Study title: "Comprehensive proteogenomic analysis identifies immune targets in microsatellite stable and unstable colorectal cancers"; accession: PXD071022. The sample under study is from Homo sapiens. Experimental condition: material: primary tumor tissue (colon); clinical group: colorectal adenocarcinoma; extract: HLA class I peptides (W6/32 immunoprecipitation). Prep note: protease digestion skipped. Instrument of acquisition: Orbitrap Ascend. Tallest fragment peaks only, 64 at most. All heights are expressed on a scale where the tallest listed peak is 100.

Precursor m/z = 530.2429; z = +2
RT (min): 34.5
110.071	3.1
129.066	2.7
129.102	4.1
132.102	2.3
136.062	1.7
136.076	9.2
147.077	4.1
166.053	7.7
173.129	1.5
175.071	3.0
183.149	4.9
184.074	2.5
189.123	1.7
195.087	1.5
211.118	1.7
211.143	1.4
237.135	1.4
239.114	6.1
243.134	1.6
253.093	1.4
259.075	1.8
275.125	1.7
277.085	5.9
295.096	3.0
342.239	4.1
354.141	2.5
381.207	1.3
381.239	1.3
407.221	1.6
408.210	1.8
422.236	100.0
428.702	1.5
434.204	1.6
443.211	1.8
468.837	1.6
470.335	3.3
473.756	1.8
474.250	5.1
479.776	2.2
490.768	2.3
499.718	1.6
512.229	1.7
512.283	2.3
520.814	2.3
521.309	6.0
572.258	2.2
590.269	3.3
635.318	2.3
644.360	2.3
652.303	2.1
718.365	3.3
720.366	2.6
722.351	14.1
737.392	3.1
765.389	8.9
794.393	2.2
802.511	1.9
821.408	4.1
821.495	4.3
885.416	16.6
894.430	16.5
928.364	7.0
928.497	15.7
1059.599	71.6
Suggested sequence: SSYSRALEM[Oxidation]
P(correct): 0.99
Chemical formula: C43H70N12O17S | Calculated monoisotopic mass: 1058.4703 Da | Share of listed intensity explained: 24% | Backbone bonds with an ion: 6 of 8 | Protein: Tetratricopeptide repeat protein 1 (TTC1, Q99614) | Protein positions: 137-145 | Measured neutral mass: 1058.471 Da | Residues whose order the peaks leave open: R5-A6
Identified fragments: imm(Y) 136.076, a2 147.077, y1 166.053, b2 175.071, y2-H2O 277.085, y2 295.096, y7-H2O(2+) 434.204, y7(2+) 443.211, y5 635.318, b6 652.303, y6 722.351, a7 737.392, b7 765.389, y7 885.416, b8 894.430